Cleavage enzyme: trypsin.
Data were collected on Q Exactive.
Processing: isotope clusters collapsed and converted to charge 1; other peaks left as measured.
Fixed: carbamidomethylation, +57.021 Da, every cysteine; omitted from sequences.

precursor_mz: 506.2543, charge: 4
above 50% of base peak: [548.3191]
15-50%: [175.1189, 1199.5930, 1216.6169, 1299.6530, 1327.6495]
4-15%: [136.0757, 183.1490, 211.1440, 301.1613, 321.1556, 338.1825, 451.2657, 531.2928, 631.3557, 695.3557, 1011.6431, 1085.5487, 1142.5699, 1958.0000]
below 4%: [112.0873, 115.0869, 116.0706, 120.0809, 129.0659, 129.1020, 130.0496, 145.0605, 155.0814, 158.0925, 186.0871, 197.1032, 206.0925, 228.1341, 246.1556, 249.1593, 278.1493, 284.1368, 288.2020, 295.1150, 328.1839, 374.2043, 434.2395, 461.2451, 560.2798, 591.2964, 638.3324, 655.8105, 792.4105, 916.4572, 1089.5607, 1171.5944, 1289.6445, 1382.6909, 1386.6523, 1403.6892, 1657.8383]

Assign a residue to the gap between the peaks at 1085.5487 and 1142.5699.
Gap of 57.0212 observed, consistent with residue mass 57.0215 for glycine (G).

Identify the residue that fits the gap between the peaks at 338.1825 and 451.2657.
gap=113.0832; residue=leucine or isoleucine (L/I); residue mass=113.0841

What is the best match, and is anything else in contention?
SGRPTRPGFEGGQM[+15.9949]PLYR
Chance of being right: 99%

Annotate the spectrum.
112.0873: immonium R-NH3, 120.0809: immonium F, 136.0757: immonium Y, 145.0605: b2, 155.0814: internal PG, 158.0925: y1-NH3, 175.1189: y1, 183.1490: internal PL-CO, 186.0871: internal GQ, 211.1440: internal PL, 284.1368: b3-NH3, 301.1613: b3, 321.1556: y2-NH3, 328.1839: b6 2+, 338.1825: y2, 374.2043: internal PLY, 434.2395: y3-NH3, 451.2657: y3, 531.2928: y4-NH3, 548.3191: y4, 591.2964: b12-H2O 2+, 631.3557: y5-CH4SO, 638.3324: b6-NH3, 655.8105: b13-NH3 2+, 695.3557: y5, 792.4105: b8-NH3, 1085.5487: b10, 1142.5699: b11, 1171.5944: a12, 1199.5930: b12, 1299.6530: a13, 1327.6495: b13, 1657.8383: y15-CH4SO

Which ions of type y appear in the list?
y1, y2, y3, y4 and y5.

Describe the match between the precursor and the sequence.
Computed m/z 506.2548, giving -1.0 ppm error.

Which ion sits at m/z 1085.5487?
m/z 1085.5487 corresponds to b10, i.e. the first 10 residues (SGRPTRPGFE), charge 1+.